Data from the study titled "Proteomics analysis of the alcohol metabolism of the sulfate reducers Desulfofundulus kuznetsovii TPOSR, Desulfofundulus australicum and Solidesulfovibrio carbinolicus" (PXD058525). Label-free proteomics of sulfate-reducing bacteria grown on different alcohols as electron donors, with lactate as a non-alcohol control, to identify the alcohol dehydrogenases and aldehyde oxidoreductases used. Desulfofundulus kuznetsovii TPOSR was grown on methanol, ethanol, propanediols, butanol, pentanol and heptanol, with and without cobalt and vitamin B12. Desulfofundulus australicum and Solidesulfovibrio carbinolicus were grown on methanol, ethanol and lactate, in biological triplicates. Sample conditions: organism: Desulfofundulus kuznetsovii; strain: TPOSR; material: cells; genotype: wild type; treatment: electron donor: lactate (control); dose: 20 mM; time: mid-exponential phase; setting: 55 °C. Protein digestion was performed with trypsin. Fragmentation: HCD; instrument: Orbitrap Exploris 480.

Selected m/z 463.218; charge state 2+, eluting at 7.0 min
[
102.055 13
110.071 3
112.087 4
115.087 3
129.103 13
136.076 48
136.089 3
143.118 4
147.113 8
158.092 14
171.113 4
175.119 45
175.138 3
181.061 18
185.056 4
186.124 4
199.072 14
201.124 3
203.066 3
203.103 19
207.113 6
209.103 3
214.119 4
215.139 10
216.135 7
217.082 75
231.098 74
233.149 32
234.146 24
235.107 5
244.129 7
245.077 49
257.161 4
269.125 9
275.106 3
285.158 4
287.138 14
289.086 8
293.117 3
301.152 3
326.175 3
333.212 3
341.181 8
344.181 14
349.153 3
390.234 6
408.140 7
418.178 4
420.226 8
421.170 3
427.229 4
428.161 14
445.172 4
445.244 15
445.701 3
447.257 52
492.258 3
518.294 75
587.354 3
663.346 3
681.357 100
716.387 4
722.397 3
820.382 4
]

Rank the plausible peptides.
DEYAGGVSK (0.99)

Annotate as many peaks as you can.
ion	m/z
y1+	147.113
y2+	234.146
y3+	333.212
y4+	390.234
y5+	447.257
y6+	518.294
y7+	681.357
y7++	341.181
b2+	245.077
b3+	408.140
y1-H2O+	129.103
y2-H2O+	216.135
y7-H2O+	663.346
a2+	217.082
int YA-CO	207.113
int GGV	214.119
int YA	235.107
int GVS	244.129
int AGGV	285.158
int GGVS	301.152
int YAGG	349.153
int EYAG	421.170
imm(E)	102.055
imm(Y)	136.076

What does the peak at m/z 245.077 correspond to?
m/z 245.077: b2+, the first 2 residues (DE), charge 1+.

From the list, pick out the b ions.
b2 and b3.

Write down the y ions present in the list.
y1, y2, y3, y4, y5, y6 and y7.

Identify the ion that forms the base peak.
m/z 681.357: y7+, the last 7 residues (YAGGVSK), charge 1+.